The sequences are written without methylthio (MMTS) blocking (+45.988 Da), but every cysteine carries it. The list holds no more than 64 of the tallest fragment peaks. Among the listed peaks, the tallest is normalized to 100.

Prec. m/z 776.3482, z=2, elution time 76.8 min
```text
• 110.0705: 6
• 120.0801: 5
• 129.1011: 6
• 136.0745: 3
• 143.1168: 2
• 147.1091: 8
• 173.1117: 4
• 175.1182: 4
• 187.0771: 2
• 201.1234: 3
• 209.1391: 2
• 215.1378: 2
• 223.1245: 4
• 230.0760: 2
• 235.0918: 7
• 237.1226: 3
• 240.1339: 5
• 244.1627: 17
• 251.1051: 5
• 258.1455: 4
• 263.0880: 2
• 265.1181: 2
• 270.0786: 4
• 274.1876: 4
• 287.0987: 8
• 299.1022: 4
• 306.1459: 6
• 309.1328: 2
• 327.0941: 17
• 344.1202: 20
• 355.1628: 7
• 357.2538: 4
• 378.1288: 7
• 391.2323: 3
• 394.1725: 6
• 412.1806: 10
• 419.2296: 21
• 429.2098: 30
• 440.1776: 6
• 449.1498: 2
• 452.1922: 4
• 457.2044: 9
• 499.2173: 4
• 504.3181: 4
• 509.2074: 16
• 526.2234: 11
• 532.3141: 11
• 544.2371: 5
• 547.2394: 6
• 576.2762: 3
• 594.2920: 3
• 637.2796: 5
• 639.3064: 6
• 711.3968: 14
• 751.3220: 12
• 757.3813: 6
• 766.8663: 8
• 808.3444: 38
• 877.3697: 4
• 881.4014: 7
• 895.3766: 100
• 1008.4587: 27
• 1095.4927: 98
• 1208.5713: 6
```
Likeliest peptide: GNDGISISGGGGAGGCVK - near certain, 99%
Modifications: only the fixed ones | Chemical formula: C60H102N20O24S2 | Calculated monoisotopic mass: 1550.6817 Da | Backbone bonds with an ion: 8 of 17 | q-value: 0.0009
Peaks accounted for: [(637.28, "y7"), (751.32, "y9"), (808.34, "y10"), (895.38, "y11"), (1008.46, "y12"), (1095.49, "y13"), (1208.57, "y14"), (287.10, "b3"), (344.12, "b4"), (457.20, "b5"), (544.24, "b6"), (129.10, "y1-H2O"), (877.37, "y11-H2O"), (327.09, "b4-NH3"), (440.18, "b5-NH3"), (526.22, "b6-H2O"), (639.31, "b7-H2O"), (429.21, "a5"), (201.12, "internal IS"), (230.08, "internal ND"), (240.13, "internal GIS-H2O"), (258.15, "internal GIS")]

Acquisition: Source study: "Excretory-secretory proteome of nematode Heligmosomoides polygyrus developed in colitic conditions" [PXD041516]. Sample source (organism): Heligmosomoides polygyrus bakeri. Protease used: trypsin. Acquisition instrument: LTQ Orbitrap Elite.